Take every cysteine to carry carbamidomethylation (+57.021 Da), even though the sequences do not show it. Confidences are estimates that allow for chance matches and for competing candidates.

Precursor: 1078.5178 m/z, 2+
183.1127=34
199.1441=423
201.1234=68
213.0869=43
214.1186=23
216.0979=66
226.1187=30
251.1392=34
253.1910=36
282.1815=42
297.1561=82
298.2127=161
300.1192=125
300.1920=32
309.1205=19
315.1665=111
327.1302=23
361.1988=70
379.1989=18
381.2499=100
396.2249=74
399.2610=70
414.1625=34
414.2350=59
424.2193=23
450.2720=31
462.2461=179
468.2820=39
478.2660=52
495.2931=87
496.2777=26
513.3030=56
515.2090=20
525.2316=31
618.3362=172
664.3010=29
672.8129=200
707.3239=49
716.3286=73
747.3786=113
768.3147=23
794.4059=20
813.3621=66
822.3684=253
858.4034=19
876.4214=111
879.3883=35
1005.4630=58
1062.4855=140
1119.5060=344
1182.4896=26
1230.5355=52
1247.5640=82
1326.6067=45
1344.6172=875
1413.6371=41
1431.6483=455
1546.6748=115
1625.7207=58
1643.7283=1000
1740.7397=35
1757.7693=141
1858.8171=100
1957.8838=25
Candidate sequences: {"VVVTNPDSPQGGEEEGVTWR": "99%"}
PTMs: none; Elemental formula: C92H142N26O34; Precursor mass error: +1.3 ppm; Bond coverage: 16 of 19; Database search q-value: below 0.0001; Source protein: Inositol or phosphatidylinositol phosphatase-like protein (CTHT_0007930, G0RZX1); Organism: Chaetomium thermophilum
Identified fragments:
183.1127=34 <int(VT-18)>
199.1441=423 <b2>
201.1234=68 <int(VT)>
213.0869=43 <int(PD)>
214.1186=23 <n/a>
216.0979=66 <int(TN)>
226.1187=30 <int(PQ)>
251.1392=34 <n/a>
253.1910=36 <n/a>
282.1815=42 <int(VVT-18)>
297.1561=82 <int(VTN-18)>
298.2127=161 <b3>
300.1192=125 <int(PDS)>
300.1920=32 <int(VVT)>
309.1205=19 <n/a>
315.1665=111 <int(VTN)>
327.1302=23 <int(NPD)>
361.1988=70 <y2>
379.1989=18 <n/a>
381.2499=100 <b4-18>
396.2249=74 <n/a>
399.2610=70 <b4>
414.1625=34 <int(NPDS)>
414.2350=59 <int(VVTN)>
424.2193=23 <n/a>
450.2720=31 <n/a>
462.2461=179 <y3>
468.2820=39 <n/a>
478.2660=52 <n/a>
495.2931=87 <b5-18>
496.2777=26 <b5-17>
513.3030=56 <b5>
515.2090=20 <n/a>
525.2316=31 <int(PDSPQ)>
618.3362=172 <y5>
664.3010=29 <y12-17(2+)>
672.8129=200 <y12(2+)>
707.3239=49 <y13-18(2+)>
716.3286=73 <y13(2+)>
747.3786=113 <y6>
768.3147=23 <n/a>
794.4059=20 <b8-18>
813.3621=66 <y15-18(2+)>
822.3684=253 <y15(2+)>
858.4034=19 <y7-18>
876.4214=111 <y7>
879.3883=35 <y16(2+)>
1005.4630=58 <y8>
1062.4855=140 <y9>
1119.5060=344 <y10>
1182.4896=26 <n/a>
1230.5355=52 <y11-17>
1247.5640=82 <y11>
1326.6067=45 <y12-18>
1344.6172=875 <y12>
1413.6371=41 <y13-18>
1431.6483=455 <y13>
1546.6748=115 <y14>
1625.7207=58 <y15-18>
1643.7283=1000 <y15>
1740.7397=35 <y16-17>
1757.7693=141 <y16>
1858.8171=100 <y17>
1957.8838=25 <y18>

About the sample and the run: The sample was obtained from Thermochaetoides thermophila. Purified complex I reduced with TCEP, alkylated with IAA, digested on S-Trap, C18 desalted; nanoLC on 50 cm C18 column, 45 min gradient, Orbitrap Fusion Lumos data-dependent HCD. Sample details: material: purified mitochondrial complex I. Proteins were cut into peptides with trypsin. Measured on Orbitrap Fusion Lumos (HCD).